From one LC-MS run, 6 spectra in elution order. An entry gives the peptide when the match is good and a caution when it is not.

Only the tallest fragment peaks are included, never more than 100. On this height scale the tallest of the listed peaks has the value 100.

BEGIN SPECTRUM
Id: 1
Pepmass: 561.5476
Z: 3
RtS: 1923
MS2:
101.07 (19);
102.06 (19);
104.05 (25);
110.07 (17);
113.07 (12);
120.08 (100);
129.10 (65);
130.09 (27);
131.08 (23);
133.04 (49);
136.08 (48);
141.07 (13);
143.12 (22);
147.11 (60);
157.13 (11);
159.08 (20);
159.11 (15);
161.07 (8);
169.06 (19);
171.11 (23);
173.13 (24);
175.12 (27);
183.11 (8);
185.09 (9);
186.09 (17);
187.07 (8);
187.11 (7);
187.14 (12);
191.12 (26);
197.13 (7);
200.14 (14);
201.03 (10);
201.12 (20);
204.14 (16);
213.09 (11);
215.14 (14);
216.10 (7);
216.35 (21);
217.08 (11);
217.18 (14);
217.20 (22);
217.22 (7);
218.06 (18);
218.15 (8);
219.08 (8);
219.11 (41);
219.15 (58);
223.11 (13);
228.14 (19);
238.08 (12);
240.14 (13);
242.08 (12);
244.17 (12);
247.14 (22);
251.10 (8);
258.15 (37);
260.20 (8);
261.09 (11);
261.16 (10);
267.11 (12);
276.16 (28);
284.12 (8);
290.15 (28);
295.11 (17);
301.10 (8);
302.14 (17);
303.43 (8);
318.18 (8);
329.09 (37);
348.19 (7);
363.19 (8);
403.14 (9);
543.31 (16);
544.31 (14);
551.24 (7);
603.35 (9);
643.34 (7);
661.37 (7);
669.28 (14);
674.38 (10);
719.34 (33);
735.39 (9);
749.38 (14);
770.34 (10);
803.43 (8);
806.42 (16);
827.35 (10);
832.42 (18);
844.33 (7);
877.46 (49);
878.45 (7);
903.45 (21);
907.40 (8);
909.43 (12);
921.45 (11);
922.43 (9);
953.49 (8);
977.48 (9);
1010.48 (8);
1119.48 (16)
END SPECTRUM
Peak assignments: 102.06 a1 | 104.05 Imm-M | 110.07 Imm-H | 120.08 Imm-F | 129.10 y1-H2O | 130.09 y1-NH3 | 133.04 Imm-C(cam) | 147.11 y1 | 159.08 a2 | 169.06 b2-H2O | 187.07 b2 | 258.15 y2-H2O | 276.16 y2 | 329.09 b3-H2O | 551.24 y9-H2O++ | 770.34 y6 | 907.40 y7 | 1119.48 y9
Potential peptides:
  EGC[Carbamidomethyl]GC[Carbamidomethyl]PDHTFMDEK 99%
PTMs: carbamidomethylation on C3 and carbamidomethylation on C5 | Molecular formula: C67H99N19O26S3 | Matched intensity: 31% | Order not shown by the fragments: E1-G2, C3-C5, P6-D7, T9-D12

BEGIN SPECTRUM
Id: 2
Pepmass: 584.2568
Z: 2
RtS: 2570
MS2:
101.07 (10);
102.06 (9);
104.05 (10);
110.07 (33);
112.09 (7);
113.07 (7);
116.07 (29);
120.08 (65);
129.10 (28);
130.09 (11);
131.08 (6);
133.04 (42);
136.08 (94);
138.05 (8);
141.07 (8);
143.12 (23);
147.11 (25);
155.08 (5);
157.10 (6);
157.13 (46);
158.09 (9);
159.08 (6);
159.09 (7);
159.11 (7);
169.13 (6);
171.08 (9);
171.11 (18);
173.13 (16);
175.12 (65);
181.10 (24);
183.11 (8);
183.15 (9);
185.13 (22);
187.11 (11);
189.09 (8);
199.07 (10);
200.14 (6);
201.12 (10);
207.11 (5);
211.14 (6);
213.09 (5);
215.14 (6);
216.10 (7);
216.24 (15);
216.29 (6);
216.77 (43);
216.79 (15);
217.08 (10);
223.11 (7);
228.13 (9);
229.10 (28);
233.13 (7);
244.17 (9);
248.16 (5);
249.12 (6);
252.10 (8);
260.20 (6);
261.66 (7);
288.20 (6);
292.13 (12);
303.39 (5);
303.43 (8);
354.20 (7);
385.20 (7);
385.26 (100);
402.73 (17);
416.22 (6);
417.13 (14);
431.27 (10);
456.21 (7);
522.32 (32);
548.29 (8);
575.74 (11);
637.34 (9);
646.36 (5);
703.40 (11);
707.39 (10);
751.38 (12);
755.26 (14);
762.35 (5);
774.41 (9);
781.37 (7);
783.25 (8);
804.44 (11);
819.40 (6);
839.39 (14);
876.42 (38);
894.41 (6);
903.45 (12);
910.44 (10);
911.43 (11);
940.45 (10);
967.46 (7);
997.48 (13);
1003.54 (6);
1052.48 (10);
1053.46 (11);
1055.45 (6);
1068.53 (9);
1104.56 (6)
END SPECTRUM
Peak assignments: 110.07 Imm-H | 112.09 Imm-R-NH3 | 133.04 Imm-C(cam) | 158.09 y1-NH3 | 175.12 y1 | 229.10 a2 | 261.66 y4++ | 288.20 y2 | 385.26 y3 | 417.13 b3 | 456.21 y7++ | 522.32 y4 | 575.74 precursor-NH3++ | 637.34 y5 | 751.38 y6 | 755.26 a6 | 783.25 b6 | 911.43 y7
Potential peptides:
  C[Pyro-carbamidomethyl]LC[Carbamidomethyl]NDHPIR 75%

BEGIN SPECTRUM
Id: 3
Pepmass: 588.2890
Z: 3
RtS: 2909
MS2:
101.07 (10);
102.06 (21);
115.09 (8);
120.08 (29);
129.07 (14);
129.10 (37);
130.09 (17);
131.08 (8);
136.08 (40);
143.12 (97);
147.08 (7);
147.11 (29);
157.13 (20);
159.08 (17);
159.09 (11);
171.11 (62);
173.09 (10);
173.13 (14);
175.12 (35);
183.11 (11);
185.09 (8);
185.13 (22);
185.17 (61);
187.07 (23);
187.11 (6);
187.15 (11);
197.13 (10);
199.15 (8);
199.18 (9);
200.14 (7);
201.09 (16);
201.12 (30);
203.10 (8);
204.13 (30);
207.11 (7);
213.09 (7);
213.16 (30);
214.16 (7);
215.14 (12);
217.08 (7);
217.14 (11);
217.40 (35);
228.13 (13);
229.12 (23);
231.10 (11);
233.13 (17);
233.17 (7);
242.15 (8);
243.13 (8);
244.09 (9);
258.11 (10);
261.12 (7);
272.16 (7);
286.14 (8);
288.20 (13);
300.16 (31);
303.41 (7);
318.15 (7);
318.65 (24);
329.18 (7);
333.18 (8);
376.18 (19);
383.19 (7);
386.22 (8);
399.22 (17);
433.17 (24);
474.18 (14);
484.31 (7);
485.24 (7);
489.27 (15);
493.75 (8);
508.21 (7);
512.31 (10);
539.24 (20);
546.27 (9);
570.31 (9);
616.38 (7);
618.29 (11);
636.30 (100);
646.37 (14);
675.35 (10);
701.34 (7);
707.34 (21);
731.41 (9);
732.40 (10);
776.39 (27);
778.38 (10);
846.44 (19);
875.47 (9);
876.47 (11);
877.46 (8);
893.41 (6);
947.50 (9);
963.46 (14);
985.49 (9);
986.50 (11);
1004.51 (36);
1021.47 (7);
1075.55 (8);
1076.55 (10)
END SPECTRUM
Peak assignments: 102.06 Imm-E | 120.08 Imm-F | 129.10 y1-H2O | 130.09 y1-NH3 | 131.08 y3++ | 147.11 y1 | 159.08 b2 | 187.11 y2-NH3 | 204.13 y2 | 616.38 y7
Potential peptides:
  ASFVDEHTVC[Carbamidomethyl]GVAKGGK with an M+1 precursor 55%
  ALDVSASDEEM[Oxidation]ARPKK 15%

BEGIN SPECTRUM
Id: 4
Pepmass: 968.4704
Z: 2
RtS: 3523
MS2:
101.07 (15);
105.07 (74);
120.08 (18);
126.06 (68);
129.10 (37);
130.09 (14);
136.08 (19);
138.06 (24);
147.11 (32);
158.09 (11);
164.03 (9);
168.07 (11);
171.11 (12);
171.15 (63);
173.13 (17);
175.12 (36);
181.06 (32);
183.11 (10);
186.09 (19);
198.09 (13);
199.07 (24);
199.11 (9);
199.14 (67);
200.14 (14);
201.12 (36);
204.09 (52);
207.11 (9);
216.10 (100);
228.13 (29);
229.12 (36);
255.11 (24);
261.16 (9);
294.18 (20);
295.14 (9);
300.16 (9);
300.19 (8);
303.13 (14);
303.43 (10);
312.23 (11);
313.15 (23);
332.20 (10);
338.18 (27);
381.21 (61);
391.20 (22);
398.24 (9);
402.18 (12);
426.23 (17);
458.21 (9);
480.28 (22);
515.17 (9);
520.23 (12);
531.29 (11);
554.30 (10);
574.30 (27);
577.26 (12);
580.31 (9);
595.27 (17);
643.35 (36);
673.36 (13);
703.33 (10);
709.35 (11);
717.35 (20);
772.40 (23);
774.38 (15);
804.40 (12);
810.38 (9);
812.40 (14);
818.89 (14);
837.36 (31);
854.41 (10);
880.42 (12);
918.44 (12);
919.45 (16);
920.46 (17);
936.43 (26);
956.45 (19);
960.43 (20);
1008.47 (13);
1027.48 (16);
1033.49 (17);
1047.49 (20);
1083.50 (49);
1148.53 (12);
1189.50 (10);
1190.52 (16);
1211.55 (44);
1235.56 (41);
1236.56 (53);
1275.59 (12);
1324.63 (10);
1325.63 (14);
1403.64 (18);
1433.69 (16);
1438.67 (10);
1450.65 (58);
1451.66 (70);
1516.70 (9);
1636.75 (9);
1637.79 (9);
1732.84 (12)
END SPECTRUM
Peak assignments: 101.07 Imm-Q | 120.08 Imm-F | 158.09 y1-NH3 | 175.12 y1 | 201.12 a2 | 229.12 b2 | 300.16 b3 | 391.20 y3 | 520.23 y4 | 595.27 b6-NH3 | 810.38 y12-NH3++ | 818.89 y12++ | 837.36 y5 | 854.41 y13++ | 936.43 y6 | 1083.50 y7 | 1211.55 y8 | 1324.63 y9 | 1325.63 y9 13C | 1438.67 y10
Potential peptides:
  LDAPTNLQFVN[HexNAc]ETDR 90%
PTMs: an N-acetylhexosamine on N11 | Molecular formula: C82H130N22O32 | Matched intensity: 19% | Order not shown by the fragments: L1-D2, P4-T5, T13-D14

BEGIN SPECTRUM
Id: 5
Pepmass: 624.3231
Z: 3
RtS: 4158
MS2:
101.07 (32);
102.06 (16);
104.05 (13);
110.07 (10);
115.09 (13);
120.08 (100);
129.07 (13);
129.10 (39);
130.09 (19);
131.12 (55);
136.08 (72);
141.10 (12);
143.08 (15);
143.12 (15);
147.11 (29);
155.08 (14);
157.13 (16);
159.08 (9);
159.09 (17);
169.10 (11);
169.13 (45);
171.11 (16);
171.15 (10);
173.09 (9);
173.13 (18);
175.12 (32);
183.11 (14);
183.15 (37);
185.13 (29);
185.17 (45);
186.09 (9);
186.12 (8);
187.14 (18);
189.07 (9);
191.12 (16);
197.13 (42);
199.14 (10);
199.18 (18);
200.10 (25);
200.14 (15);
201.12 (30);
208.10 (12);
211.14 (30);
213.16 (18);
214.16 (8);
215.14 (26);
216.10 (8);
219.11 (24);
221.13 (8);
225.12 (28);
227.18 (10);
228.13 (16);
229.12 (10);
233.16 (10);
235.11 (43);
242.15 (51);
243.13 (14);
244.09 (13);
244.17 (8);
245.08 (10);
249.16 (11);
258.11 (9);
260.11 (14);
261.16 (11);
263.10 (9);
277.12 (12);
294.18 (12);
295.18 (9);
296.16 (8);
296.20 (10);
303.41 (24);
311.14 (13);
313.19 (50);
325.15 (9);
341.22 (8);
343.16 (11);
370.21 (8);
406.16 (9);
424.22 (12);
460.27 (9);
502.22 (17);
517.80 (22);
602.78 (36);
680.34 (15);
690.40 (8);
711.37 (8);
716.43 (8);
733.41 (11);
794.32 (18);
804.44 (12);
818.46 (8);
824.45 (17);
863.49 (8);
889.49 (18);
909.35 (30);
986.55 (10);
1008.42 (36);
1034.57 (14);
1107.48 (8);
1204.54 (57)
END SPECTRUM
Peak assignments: 101.07 Imm-Q | 102.06 Imm-E | 110.07 Imm-H | 136.08 Imm-Y | 175.12 y1 | 214.16 a2 | 225.12 b2-NH3 | 242.15 b2 | 296.20 internal-PVV | 313.19 internal-QAL | 370.21 b3 | 424.22 b4-NH3 | 502.22 y4 | 602.78 y10++ | 794.32 y6 | 909.35 y7 | 1008.42 y8 | 1107.48 y9 | 1204.54 y10
Potential peptides:
  LQQALLPVVDYEHCSR 99%
PTMs: none | Molecular formula: C82H131N23O25S | Matched intensity: 27% | Order not shown by the fragments: L1-Q2, A4-L6, Y11-E12, H13-S15

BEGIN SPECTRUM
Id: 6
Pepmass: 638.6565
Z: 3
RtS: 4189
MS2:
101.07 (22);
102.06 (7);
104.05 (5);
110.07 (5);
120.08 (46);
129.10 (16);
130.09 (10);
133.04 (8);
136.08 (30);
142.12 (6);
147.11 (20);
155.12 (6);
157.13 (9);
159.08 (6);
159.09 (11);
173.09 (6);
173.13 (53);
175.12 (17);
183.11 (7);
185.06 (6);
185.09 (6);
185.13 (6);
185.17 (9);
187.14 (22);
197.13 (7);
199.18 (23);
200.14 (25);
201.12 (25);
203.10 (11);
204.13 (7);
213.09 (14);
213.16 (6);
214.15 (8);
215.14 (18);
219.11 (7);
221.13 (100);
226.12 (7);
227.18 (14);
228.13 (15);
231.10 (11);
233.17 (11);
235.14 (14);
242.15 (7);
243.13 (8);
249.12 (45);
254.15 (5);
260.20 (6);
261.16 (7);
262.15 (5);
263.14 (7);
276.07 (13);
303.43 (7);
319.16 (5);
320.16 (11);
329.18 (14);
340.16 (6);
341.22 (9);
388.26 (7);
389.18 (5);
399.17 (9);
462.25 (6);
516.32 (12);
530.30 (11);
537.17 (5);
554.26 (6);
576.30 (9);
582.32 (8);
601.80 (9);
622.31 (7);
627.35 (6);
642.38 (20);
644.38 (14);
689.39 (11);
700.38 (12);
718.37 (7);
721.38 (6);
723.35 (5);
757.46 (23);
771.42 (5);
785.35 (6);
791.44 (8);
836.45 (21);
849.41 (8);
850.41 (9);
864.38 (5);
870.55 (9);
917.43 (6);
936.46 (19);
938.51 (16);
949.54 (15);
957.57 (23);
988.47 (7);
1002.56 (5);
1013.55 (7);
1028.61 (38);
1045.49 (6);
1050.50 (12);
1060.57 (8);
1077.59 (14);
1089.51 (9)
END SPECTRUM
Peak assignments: 110.07 Imm-H | 133.04 Imm-C(cam) | 159.09 Imm-W | 175.12 y1 | 187.14 a2 | 197.13 b2-H2O | 215.14 b2 | 262.15 y2 | 601.80 y11++ | 723.35 y6 | 850.41 y15++ | 917.43 y8 | 988.47 y9 | 1089.51 y10
Potential peptides:
  ITPDWVLTAGHC[Carbamidomethyl]ISTSR 90%
PTMs: carbamidomethylation on C12 | Molecular formula: C83H132N24O26S | Matched intensity: 11% | Order not shown by the fragments: I1-T2, P3-V6, G10-H11, C12-T15

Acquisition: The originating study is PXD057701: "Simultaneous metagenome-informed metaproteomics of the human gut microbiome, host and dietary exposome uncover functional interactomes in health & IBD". Organisms in this study: Homo sapiens and Mus musculus. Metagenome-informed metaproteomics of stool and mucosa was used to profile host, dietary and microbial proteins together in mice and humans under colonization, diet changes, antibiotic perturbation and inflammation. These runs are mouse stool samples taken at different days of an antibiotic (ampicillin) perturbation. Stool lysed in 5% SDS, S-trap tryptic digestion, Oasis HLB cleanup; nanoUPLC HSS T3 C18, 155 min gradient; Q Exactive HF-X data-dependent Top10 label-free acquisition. Digestion enzyme: trypsin. Which fragmentation method? HCD.